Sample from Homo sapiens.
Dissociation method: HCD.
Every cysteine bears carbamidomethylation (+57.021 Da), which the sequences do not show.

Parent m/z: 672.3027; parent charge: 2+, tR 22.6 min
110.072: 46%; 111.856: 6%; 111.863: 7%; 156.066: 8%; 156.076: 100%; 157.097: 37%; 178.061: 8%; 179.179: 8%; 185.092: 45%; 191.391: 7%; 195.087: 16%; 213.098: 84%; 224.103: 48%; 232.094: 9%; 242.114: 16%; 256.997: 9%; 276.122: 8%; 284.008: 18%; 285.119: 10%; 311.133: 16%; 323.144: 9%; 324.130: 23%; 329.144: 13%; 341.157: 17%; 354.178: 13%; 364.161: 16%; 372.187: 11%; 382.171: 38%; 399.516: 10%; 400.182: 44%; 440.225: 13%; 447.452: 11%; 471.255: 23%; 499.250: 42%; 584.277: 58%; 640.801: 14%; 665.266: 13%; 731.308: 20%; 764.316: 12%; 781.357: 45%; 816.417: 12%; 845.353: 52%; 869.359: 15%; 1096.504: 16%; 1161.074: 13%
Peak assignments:
| m/z | ion |
|---|---|
| 156.08 | y(1) |
| 213.10 | y(2) |
| 341.16 | y(3) |
| 440.23 | y(4) |
| 584.28 | y(6) |
| 731.31 | y(7) |
| 845.35 | y(8) |
| 185.09 | b(2) |
| 242.11 | b(3) |
| 329.14 | b(4) |
| 400.18 | b(5) |
| 499.25 | b(6) |
| 195.09 | y(2)-H2O |
| 323.14 | y(3)-H2O |
| 324.13 | y(3)-NH3 |
| 781.36 | y(8)-CH4SO |
| 224.10 | b(3)-H2O |
| 311.13 | b(4)-H2O |
| 382.17 | b(5)-H2O |
| 157.10 | a(2) |
| 372.19 | a(5) |
| 471.26 | a(6) |
| 232.09 | SGS internal |
| 110.07 | imm. H |
Plausible peptides:
- PSGSAVNM[+15.9949]GSVQGH	near certain
PTMs: oxidation on M8
Chemical formula: C53H86N18O21S
Calculated mass: 1342.5936 Da
Bonds covered: 11 of 13
Protein match: Protein PRRC2B (PRRC2B, Q5JSZ5)
Taxon: Homo sapiens
Observed mass: 1342.591 Da